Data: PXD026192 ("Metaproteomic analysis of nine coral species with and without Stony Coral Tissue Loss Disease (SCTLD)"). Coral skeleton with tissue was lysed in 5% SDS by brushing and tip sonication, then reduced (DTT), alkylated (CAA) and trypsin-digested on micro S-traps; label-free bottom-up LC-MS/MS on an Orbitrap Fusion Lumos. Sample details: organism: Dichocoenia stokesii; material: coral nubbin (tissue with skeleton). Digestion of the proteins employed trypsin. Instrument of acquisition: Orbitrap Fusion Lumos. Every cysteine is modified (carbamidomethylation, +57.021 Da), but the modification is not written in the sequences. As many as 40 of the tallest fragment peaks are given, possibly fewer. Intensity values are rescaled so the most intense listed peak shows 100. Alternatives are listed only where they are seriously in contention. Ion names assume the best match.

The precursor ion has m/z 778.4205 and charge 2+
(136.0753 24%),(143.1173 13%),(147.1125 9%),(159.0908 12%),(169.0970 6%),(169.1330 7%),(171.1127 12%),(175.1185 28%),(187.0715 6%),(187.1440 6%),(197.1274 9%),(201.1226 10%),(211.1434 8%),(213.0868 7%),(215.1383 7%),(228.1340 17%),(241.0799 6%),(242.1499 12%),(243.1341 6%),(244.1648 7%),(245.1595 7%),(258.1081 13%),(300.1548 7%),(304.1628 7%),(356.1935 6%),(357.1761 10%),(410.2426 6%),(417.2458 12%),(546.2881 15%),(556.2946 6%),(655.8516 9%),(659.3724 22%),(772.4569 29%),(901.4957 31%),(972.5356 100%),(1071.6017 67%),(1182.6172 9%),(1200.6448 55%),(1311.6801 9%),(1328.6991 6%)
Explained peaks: 175.12 [y1] | 304.16 [y2] | 417.25 [y3] | 546.29 [y4] | 659.37 [y5] | 772.46 [y6] | 901.50 [y7] | 972.54 [y8] | 1071.60 [y9] | 1200.64 [y10] | 1328.70 [y11] | 228.13 [b3] | 356.19 [b4] | 1311.68 [y11-NH3] | 655.85 [y11-H2O++] | 143.12 [GL-CO internal] | 171.11 [GL internal] | 215.14 [EL-CO internal] | 242.15 [LQ internal] | 243.13 [EL internal] | 258.11 [QE internal] | 300.15 [EVA internal] | 357.18 [QEV internal]
Candidate peptides:
1. GGLQEVAELLELER	near certain, 99%
Modifications: none | Chemical formula: C67H114N18O24 | Calculated monoisotopic mass: 1554.8253 Da | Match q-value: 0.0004 | Stretches of unproven order: G1-L3